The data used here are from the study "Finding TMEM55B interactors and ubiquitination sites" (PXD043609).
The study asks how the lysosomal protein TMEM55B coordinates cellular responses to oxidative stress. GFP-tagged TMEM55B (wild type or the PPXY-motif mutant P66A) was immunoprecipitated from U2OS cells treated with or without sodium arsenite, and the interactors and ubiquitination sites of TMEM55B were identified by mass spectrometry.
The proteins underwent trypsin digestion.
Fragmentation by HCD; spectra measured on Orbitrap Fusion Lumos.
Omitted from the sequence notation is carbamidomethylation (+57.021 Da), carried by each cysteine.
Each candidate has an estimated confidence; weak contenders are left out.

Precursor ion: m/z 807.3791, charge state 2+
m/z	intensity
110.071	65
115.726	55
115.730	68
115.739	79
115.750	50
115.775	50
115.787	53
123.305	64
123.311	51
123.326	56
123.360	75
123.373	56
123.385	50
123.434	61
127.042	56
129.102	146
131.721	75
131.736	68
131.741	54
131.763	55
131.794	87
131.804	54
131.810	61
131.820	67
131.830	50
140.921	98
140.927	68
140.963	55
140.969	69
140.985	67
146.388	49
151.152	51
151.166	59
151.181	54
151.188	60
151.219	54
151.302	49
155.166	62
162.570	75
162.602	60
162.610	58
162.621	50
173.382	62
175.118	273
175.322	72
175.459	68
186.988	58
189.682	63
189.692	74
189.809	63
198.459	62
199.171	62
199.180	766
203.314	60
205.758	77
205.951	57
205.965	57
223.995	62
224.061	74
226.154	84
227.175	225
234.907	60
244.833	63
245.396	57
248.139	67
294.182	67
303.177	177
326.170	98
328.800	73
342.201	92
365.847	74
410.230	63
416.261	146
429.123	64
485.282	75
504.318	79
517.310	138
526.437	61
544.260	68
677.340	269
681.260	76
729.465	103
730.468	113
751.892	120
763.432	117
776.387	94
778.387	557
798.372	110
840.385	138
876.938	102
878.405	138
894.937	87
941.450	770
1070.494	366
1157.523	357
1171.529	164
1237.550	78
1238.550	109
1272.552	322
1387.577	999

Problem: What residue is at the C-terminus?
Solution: R, that is, arginine.

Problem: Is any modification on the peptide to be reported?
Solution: Modifications to report: none.

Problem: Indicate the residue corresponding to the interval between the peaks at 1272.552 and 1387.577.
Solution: A difference of 115.025 is observed; it matches aspartate (D), residue mass 115.027.

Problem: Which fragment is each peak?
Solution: y1+ 175.12 | y2+ 303.18 | y3+ 416.26 | y4+ 517.31 | y5+ 677.34 | y6+ 778.39 | y7+ 941.45 | y8+ 1070.49 | y9+ 1157.52 | y10+ 1272.55 | y11+ 1387.58 | b2+ 227.18 | b3+ 342.20 | b5+ 544.26 | a2+ 199.18 | parent-H2O++ 798.37

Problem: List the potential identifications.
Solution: LLDDSEYTCTIQR
ID confidence: 99%